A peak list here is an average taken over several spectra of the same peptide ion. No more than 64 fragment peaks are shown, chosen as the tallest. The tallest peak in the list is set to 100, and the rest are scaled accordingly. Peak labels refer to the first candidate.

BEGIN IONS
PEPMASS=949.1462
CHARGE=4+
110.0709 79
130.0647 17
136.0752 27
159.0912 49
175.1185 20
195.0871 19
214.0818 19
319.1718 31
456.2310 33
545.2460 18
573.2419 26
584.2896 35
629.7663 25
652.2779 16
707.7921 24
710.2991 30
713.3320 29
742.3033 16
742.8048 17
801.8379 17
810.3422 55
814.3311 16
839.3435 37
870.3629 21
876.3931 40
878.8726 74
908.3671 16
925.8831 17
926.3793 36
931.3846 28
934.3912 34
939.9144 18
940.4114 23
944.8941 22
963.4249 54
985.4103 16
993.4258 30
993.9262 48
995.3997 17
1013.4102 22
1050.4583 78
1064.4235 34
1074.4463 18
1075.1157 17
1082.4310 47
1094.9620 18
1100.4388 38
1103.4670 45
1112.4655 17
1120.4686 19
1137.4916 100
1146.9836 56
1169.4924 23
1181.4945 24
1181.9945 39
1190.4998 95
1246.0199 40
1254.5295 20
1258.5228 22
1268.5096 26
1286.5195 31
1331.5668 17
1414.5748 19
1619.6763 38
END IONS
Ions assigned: 110.0709 [immonium H] | 136.0752 [immonium Y] | 159.0912 [immonium W] | 175.1185 [y1] | 195.0871 [internal GH] | 214.0818 [b3-H2O] | 319.1718 [y3] | 456.2310 [y4] | 545.2460 [a6] | 573.2419 [b6] | 584.2896 [y5] | 707.7921 [b13^2] | 710.2991 [b7] | 713.3320 [y6] | 742.3033 [b14-H2O^2] | 742.8048 [b14-H2O^2 iso1] | 810.3422 [y16^2] | 814.3311 [b16-H2O^2] | 839.3435 [b8] | 870.3629 [y17-NH3^2] | 876.3931 [y7] | 878.8726 [y17^2] | 908.3671 [b9-H2O] | 926.3793 [b9] | 934.3912 [y18-NH3^2] | 944.8941 [prec-NH3^4] | 963.4249 [y8] | 985.4103 [a10] | 993.4258 [y19^2] | 993.9262 [y19^2 iso1] | 995.3997 [b10-H2O] | 1013.4102 [b10] | 1050.4583 [y9] | 1074.4463 [y30^3] | 1082.4310 [b11-H2O] | 1094.9620 [y21-NH3^2] | 1100.4388 [b11] | 1103.4670 [y21^2] | 1120.4686 [y10-NH3] | 1137.4916 [y10] | 1146.9836 [y22^2] | 1181.4945 [y23-H2O^2] | 1181.9945 [y23-NH3^2] | 1190.4998 [y23^2] | 1246.0199 [y24-NH3^2] | 1254.5295 [y24^2] | 1258.5228 [a12] | 1268.5096 [b12-H2O] | 1286.5195 [b12] | 1331.5668 [y12] | 1414.5748 [b13] | 1619.6763 [y16]
Putative IDs:
1. SSGFGHHESSSWQSSGYTQHGSGSGHSSSYEQHGSR, 99%
PTMs: none | Theoretical neutral mass: 3792.5558 Da | Matched intensity: 88% | Cleavages seen: 23 of 35 | Protein: Hornerin (HRNR, Q86YZ3) | Taxon: Homo sapiens | Order not shown by the fragments: S1-H6, G16-Y17, T18-Q19, G21-S24, G25-H26, G34-S35

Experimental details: The sample is from Homo sapiens. Fragmentation used: HCD.